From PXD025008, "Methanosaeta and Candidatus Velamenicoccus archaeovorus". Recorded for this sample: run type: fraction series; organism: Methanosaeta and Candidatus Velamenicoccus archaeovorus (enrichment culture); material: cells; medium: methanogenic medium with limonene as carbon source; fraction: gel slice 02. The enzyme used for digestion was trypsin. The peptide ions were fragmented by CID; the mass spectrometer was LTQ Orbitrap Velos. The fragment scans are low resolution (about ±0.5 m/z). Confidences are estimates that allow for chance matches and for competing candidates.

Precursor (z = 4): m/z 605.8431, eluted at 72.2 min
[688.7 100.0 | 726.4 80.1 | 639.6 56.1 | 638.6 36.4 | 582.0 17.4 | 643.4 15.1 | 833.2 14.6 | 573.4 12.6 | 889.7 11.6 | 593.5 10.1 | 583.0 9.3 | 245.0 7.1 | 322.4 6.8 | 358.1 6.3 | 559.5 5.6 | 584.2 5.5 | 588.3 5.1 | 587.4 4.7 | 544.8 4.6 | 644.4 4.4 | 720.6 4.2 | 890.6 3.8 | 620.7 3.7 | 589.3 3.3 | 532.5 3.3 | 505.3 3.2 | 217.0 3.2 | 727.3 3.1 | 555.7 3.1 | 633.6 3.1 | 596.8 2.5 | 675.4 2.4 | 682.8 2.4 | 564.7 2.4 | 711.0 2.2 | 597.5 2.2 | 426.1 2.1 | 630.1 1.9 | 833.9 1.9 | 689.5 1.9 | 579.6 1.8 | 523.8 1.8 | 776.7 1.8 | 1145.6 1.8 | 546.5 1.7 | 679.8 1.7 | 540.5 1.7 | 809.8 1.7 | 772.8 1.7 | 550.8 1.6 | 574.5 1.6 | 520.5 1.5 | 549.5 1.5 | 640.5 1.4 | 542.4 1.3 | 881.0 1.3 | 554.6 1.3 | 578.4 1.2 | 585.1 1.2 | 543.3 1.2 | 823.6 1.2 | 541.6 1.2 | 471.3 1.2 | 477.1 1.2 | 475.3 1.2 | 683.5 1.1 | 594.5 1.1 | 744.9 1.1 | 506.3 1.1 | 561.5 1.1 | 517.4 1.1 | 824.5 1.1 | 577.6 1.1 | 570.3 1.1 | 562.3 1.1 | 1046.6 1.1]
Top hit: DELFGLKENVIVGHLIPAGTGLK
Match probability: 99%
Modifications: none; Formula: C111H182N28O32; Calculated mass: 2419.3475 Da; Error: -1.7 ppm; Explained intensity: 56%; Bond coverage: 9 of 22; Precursor neutral mass: 2419.343 Da; Order not fixed by the main ion series: D1-E2, G5-L6, K7-V10, G13-L15, P17-K23
Interpreted peaks:
- 217.0: a2
- 245.0: b2
- 322.4: y7^2+
- 358.1: b3
- 505.3: b4
- 506.3: b4 M+1
- 532.5: y11^2+
- 573.4: b10^2+ or y12-17^2+
- 582.0: y12^2+
- 593.5: b16^3+
- 638.6: y13^2+
- 639.6: y19^3+
- 643.4: y7
- 644.4: y7 M+1
- 675.4: b6
- 726.4: y21^3+
- 833.2: b15^2+
- 889.7: b16^2+